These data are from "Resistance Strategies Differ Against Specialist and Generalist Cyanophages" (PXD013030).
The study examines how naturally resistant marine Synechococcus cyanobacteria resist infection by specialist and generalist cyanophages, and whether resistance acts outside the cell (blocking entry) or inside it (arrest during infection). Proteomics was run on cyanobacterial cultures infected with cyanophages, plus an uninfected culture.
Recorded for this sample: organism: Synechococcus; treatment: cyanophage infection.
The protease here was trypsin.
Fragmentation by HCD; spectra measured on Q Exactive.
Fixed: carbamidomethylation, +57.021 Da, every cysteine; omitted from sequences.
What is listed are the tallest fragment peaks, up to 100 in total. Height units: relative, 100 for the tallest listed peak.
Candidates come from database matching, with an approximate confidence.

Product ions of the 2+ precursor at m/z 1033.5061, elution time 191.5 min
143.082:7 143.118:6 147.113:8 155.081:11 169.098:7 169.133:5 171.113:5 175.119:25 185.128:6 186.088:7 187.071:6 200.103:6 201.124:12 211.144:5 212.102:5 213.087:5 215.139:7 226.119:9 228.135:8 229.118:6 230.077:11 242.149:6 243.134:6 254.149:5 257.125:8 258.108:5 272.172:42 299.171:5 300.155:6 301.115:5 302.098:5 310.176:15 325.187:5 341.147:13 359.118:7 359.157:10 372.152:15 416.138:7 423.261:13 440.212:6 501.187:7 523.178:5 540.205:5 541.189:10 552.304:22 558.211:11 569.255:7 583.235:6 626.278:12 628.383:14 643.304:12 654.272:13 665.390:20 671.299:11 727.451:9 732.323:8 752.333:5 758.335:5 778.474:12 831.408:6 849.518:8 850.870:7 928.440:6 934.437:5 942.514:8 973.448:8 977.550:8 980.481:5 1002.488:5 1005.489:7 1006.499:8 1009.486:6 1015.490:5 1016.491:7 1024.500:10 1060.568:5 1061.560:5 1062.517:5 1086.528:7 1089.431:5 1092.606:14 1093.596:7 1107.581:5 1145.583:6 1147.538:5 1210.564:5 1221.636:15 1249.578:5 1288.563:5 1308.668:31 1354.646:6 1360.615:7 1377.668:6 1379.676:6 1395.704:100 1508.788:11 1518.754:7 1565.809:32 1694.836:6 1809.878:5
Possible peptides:
  AANDEGISSEDQALLELYK 99%
Modified residues: none
Monoisotopic mass: 2064.9851 Da
Precursor error: +6.0 ppm
Bonds covered: 17 of 18
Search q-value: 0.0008
Measured neutral mass: 2064.998 Da
Order not fixed by the main ion series: none
Explained peaks: b_2 at 143.082; internal GI-CO at 143.118; y_1 at 147.113; internal GI at 171.113; internal AL at 185.128; internal AN at 186.088; internal EG at 187.071; internal QA at 200.103; internal IS at 201.124; internal LE-CO at 215.139; internal ND at 230.077; internal LE at 243.134; b_3 at 257.125; internal EGI at 300.155; internal AND at 301.115; internal DEG at 302.098; y_2 at 310.176; internal NDE at 359.118; b_4 at 372.152; y_3 at 423.261; b_6-H2O at 540.205; b_6-NH3 at 541.189; y_4 at 552.304; b_6 at 558.211; a_7 at 643.304; b_7-NH3 at 654.272; y_5 at 665.390; b_7 at 671.299; b_8 at 758.335; y_6 at 778.474; y_7 at 849.518; parent-H2O++ at 1024.500; b_11 at 1089.431; y_9 at 1092.606; y_10 at 1221.636; y_11 at 1308.668; y_12 at 1395.704; y_13 at 1508.788; y_14 at 1565.809; y_15 at 1694.836; y_16 at 1809.878